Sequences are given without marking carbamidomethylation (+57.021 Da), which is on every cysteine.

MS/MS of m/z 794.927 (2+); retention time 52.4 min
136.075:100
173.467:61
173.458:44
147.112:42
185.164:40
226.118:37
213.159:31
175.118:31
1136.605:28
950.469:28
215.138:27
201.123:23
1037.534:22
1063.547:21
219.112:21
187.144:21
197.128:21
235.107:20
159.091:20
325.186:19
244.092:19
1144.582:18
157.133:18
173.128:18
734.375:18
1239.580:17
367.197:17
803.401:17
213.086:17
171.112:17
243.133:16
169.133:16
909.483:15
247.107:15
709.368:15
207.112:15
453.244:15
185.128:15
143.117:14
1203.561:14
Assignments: 147.112 = y1, 367.197 = y3, 709.368 = y6, 909.483 = y8, 1037.534 = y9, 1136.605 = y10, 226.118 = b3, 453.244 = b5, 325.186 = int PQV, 136.075 = imm Y, 159.091 = imm W
Top candidate: AGPQVVQTVWGVGYK 0.98
Modified residues: none
Elemental formula: C74H113N19O20
Theoretical neutral mass: 1587.8409 Da
Explained intensity: 34%
Backbone bonds with an ion: 7 of 14
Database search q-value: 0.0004
Observed mass: 1587.839 Da
Order not fixed by the main ion series: A1-P3, Q4-V5, T8-V9, W10-V12, G13-Y14

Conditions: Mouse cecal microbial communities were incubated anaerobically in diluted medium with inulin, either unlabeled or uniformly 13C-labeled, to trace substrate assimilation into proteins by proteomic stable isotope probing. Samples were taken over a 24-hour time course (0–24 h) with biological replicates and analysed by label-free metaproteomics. The digestion used trypsin. Instrument = Orbitrap Fusion; fragmentation = HCD.